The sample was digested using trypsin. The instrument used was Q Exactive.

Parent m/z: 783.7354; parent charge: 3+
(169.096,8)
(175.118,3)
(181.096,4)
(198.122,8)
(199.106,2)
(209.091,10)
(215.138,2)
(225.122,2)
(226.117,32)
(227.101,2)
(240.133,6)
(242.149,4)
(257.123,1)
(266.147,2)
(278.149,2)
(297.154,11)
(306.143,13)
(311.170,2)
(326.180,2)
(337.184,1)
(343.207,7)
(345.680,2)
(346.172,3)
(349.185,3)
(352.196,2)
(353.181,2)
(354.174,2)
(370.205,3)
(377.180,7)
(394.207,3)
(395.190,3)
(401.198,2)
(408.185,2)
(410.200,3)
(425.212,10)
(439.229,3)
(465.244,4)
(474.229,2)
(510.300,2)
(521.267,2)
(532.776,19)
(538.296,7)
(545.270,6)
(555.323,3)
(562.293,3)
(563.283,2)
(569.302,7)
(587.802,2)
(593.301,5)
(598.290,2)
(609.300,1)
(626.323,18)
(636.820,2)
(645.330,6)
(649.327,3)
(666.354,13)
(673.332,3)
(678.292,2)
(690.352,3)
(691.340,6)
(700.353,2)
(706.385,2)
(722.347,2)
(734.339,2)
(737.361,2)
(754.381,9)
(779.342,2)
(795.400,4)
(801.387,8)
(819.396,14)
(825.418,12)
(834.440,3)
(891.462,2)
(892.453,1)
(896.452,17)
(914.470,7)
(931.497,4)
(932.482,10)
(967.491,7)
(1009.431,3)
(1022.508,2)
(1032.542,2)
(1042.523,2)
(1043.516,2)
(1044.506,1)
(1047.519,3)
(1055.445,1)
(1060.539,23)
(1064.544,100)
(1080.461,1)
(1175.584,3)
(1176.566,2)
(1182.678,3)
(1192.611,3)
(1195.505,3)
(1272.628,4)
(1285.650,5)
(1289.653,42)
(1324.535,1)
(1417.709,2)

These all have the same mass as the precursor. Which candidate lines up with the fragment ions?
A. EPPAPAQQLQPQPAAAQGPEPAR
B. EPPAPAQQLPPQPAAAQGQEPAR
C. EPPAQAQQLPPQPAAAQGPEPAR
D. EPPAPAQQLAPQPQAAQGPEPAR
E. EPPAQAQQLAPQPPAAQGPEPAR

A
Matches among the b and y ions: 22 for A, 9 for B, 18 for C, 14 for D and 10 for E.

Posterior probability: 0.99
Ion assignments:
| m/z | ion |
|---|---|
| 169.096 | PA internal |
| 175.118 | y1 |
| 198.122 | QP-CO internal |
| 199.106 | a2 |
| 209.091 | b2-H2O |
| 226.117 | QP internal |
| 227.101 | b2 |
| 240.133 | APA internal |
| 242.149 | QL internal |
| 257.123 | QQ internal |
| 266.147 | PPA internal |
| 297.154 | PAQ internal |
| 306.143 | b3-H2O |
| 311.170 | PAAA internal |
| 326.180 | y3-NH3 |
| 337.184 | PAPA internal |
| 343.207 | y3 |
| 354.174 | QPQ internal |
| 370.205 | QQL internal |
| 377.180 | b4-H2O |
| 394.207 | PQPA internal |
| 395.190 | b4 |
| 425.212 | PAQQ internal |
| 439.229 | PAAAQ internal |
| 465.244 | PAPAQ internal |
| 474.229 | b5-H2O |
| 532.776 | y11 2+ |
| 538.296 | PAQQL internal |
| 545.270 | b6-H2O |
| 562.293 | PPAPAQ internal |
| 563.283 | b6 |
| 569.302 | y5 |
| 587.802 | y12-H2O 2+ |
| 593.301 | PAPAQQ internal |
| 609.300 | y6-NH3 |
| 626.323 | y6 |
| 636.820 | y13-NH3 2+ |
| 645.330 | y13 2+ |
| 666.354 | PAQQLQ internal |
| 673.332 | b7-H2O |
| 691.340 | b7 |
| 700.353 | y14-H2O 2+ |
| 737.361 | y7-NH3 |
| 754.381 | y7 |
| 801.387 | b8-H2O |
| 819.396 | b8 |
| 825.418 | y8 |
| 896.452 | y9 |
| 914.470 | b9-H2O |
| 932.482 | b9 |
| 967.491 | y10 |
| 1032.542 | a10 |
| 1042.523 | b10-H2O |
| 1043.516 | b10-NH3 |
| 1047.519 | y11-NH3 |
| 1060.539 | b10 |
| 1064.544 | y11 |
| 1175.584 | y12-NH3 |
| 1192.611 | y12 |
| 1272.628 | y13-NH3 |
| 1285.650 | b12 |
| 1289.653 | y13 |
| 1417.709 | y14 |